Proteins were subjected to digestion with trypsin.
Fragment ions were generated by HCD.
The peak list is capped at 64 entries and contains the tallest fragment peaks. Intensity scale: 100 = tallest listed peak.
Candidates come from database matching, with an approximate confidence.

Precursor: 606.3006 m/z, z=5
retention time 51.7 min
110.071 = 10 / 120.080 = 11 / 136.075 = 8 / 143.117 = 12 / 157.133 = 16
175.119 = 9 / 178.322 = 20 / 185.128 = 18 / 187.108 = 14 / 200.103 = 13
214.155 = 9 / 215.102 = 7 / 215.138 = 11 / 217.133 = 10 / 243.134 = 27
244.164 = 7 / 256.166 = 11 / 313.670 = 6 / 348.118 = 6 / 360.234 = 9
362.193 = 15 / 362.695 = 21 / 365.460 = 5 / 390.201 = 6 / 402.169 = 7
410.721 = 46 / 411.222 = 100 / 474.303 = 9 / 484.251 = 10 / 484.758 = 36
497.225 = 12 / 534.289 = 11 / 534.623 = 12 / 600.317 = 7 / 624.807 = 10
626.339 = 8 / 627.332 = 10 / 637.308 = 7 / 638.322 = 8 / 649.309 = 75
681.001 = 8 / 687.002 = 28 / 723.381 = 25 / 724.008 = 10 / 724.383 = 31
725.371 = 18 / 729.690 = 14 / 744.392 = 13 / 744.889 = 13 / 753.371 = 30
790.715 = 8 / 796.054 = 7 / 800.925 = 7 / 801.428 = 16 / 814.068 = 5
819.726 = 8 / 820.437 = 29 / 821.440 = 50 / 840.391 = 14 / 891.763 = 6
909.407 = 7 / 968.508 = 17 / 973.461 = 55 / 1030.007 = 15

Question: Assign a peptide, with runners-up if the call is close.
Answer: LAAVSEAQAQLPEAERDSHALDSYDGRK
Conf.: firm, 99%

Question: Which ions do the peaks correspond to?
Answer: Imm-H = 110.071; Imm-Y = 136.075; a2 = 157.133; b2 = 185.128; b3 = 256.166; y3 = 360.234; y11(2+) = 624.807; y5 = 638.322; y17(3+) = 649.309; y18(3+) = 687.002; y6 = 725.371; y19(3+) = 729.690; y20(3+) = 753.371; y21(3+) = 796.054; y22(3+) = 819.726; y7 = 840.391; y24(3+) = 891.763; y17(2+) = 973.461; y18(2+) = 1030.007

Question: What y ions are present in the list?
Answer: y3, y5, y6, y7, y11, y17, y18, y19, y20, y21, y22 and y24.

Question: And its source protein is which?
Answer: CBF/Mak21 family-domain containing protein (AAT19DRAFT_12600, A0A2T0AGQ8, Rhodotorula toruloides), residues 783 to 810 (not unique: other genes encoding it, 1).

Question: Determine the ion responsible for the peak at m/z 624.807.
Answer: The identity of the m/z 624.807 peak is y11(2+): the last 11 residues (SHALDSYDGRK), charge 2+.

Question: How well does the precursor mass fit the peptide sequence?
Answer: Calc. m/z 606.3011, error -0.9 ppm.